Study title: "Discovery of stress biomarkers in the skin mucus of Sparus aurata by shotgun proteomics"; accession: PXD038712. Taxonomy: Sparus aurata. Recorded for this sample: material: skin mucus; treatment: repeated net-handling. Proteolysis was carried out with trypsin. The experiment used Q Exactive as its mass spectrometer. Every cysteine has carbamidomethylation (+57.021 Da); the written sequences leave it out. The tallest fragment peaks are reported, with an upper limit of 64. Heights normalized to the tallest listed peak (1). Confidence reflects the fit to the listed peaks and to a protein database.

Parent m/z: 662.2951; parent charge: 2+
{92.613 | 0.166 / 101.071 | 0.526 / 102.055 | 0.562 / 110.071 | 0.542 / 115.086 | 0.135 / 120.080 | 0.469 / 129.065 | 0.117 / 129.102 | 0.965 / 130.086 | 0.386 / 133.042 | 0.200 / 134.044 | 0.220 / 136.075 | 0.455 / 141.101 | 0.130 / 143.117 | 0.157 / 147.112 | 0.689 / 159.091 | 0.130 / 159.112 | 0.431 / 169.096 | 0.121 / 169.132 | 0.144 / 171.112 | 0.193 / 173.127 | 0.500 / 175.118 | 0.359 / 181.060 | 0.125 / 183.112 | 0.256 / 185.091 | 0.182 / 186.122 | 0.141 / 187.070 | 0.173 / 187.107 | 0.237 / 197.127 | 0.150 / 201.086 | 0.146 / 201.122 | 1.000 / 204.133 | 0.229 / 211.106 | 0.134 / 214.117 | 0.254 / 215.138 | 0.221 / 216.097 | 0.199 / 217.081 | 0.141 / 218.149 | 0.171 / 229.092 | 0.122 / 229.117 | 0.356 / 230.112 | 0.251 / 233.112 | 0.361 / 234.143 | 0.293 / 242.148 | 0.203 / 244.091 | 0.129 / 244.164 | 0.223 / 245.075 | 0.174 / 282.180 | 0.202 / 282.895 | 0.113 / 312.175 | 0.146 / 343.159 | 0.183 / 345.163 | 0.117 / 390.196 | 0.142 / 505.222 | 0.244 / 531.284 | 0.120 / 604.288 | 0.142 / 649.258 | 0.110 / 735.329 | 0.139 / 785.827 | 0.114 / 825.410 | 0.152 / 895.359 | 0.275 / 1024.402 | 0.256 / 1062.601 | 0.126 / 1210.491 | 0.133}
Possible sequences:
#1 LSVECMVDADGK: 90%
Modified residues: only the fixed ones
Precursor error: -6.8 ppm
Intensity explained: 42%
Bond coverage: 10 of 11
Source protein: Isoleucine--tRNA ligase, mitochondrial (IARS2, A0A671VXN5)
Location: 408-419
Stretches of unproven order: A9-D10
Peak labels: 102.055 [immonium E], 129.102 [y1-18], 130.086 [y1-17], 133.042 [immonium C(cam)], 147.112 [y1], 173.127 [a2], 183.112 [b2-18], 186.122 [y2-18], 187.107 [y2-17], 201.122 [b2], 204.133 [y2], 244.091 [internal ADG], 282.180 [b3-18], 390.196 [y4], 505.222 [y5], 604.288 [y6], 735.329 [y7], 895.359 [y8], 1024.402 [y9], 1210.491 [y11]